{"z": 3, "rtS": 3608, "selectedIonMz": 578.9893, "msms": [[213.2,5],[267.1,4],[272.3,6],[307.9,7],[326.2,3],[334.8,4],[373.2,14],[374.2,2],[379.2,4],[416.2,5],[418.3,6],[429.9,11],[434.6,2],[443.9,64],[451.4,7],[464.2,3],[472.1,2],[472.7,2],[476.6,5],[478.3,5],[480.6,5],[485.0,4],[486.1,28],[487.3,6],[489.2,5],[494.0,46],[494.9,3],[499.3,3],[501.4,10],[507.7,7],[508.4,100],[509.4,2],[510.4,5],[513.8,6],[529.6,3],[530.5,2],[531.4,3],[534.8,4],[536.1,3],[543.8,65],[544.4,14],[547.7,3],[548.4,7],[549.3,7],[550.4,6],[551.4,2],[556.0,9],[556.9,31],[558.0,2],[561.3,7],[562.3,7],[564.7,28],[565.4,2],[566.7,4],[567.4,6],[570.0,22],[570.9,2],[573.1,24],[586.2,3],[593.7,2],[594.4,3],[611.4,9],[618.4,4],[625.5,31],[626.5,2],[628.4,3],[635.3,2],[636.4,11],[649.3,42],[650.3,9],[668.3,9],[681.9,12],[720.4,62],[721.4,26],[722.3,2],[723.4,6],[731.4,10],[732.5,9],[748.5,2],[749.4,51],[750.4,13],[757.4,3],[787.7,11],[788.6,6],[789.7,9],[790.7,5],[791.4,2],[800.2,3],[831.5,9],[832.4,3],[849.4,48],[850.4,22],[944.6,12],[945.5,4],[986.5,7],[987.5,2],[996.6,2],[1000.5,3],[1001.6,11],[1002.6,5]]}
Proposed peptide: (tmtpro)-IMSLHEAYITPR [high]
Mods: a TMTpro tag on the N-terminus; Chemical formula: C72[13C]7H128N18[15N]2O21S; Bond coverage: 9 of 11; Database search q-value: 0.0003; Source protein: Striated muscle preferentially expressed protein kinase (SPEG, Q15772); Position in protein: 3022-3033; Measured neutral mass: 1733.946 Da
Fragment assignments:
mz,ion
373.2,y3
374.2,y3 13C
418.3,b1
443.9,b5^2+
494.0,y8^2+
508.4,b6^2+
531.4,b2-H2O
543.8,b7^2+
549.3,b2
573.1,parent-H2O^3+
618.4,b3-H2O
625.5,b8^2+
636.4,b3
649.3,y5
650.3,y5 13C
681.9,b9^2+
720.4,y6
721.4,y6 13C
731.4,b4-H2O
749.4,b4
750.4,b4 13C
831.5,y7-H2O
849.4,y7
850.4,y7 13C
986.5,y8
987.5,y8 13C

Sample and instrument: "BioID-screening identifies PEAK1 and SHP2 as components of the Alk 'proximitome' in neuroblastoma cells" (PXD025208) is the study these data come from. Organism: Homo sapiens. The sample: strain: neuroblastoma cell line expressing inducible ALK-BirA*; material: cells; extract: streptavidin pull-down of biotinylated proteins. Digestion: trypsin. Fragment spectra were generated by CID and measured on Orbitrap Fusion Lumos. Fragment m/z values are accurate only to about 0.5.